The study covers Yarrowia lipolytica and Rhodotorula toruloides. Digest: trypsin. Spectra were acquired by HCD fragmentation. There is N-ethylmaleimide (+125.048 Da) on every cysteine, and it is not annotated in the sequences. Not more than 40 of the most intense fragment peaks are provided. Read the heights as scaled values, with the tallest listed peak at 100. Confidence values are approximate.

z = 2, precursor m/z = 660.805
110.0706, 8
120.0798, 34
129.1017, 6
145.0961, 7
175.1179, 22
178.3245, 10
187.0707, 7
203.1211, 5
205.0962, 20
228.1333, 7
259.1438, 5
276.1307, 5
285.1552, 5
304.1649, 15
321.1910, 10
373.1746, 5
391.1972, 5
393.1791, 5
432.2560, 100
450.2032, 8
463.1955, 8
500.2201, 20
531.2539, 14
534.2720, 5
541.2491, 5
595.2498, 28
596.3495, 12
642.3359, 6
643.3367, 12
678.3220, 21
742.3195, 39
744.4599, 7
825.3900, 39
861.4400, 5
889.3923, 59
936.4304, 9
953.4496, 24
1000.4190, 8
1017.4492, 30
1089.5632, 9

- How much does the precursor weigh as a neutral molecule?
  1319.595 Da [(m/z − 1.00728) × 2].

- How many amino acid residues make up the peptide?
  A total of 11 residues.

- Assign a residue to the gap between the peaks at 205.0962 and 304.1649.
  The gap equals 99.0687 and corresponds to valine (V), which has a residue mass of 99.0684.

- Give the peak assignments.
  175.1179 is y(1); 391.1972 is y(3); 595.2498 is y(5); 742.3195 is y(6); 889.3923 is y(7); 1017.4492 is y(8); 205.0962 is b(2); 304.1649 is b(3); 531.2539 is y(5)-64; 678.3220 is y(6)-64; 825.3900 is y(7)-64; 953.4496 is y(8)-64; 1000.4190 is y(8)-17; 500.2201 is y(8)-18(2+); 228.1333 is internal VQ; 285.1552 is internal GVQ; 120.0798 is immonium F

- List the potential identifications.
  1. FGVQFFGM(ox)TDR, 0.99

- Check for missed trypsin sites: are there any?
  Zero.

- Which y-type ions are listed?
  y1, y3, y5, y6, y7 and y8.